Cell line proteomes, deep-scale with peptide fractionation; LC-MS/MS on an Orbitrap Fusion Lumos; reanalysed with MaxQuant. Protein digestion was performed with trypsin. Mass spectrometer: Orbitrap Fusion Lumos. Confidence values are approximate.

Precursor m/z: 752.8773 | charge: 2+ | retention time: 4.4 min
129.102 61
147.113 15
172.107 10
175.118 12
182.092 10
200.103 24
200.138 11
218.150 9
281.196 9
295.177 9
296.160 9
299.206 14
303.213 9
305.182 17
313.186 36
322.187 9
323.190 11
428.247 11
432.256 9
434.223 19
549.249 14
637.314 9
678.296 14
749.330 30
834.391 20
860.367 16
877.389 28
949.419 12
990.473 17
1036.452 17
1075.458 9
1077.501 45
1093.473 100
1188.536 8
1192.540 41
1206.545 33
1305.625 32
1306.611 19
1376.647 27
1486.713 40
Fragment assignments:
mz,ion
129.102,y(1)-H2O
1077.501,y(10)
313.186,internal-IQA
1206.545,y(11)
1305.625,y(12)
749.330,y(7)
877.389,y(8)
1376.647,y(13)
200.103,internal-QA
434.223,y(4)
305.182,y(3)
990.473,y(9)
860.367,y(8)-NH3
147.113,y(1)
549.249,y(5)
299.206,b(3)
678.296,y(6)
200.138,b(2)
428.247,b(4)
172.107,internal-QA-CO
218.150,y(2)
281.196,b(3)-H2O
1188.536,y(11)-H2O
Ranked matches:
1. KAVESIQAEDESAK (99%)
Molecular formula: C62H105N17O26
Precursor error: -1.1 ppm
Measured neutral mass: 1503.740 Da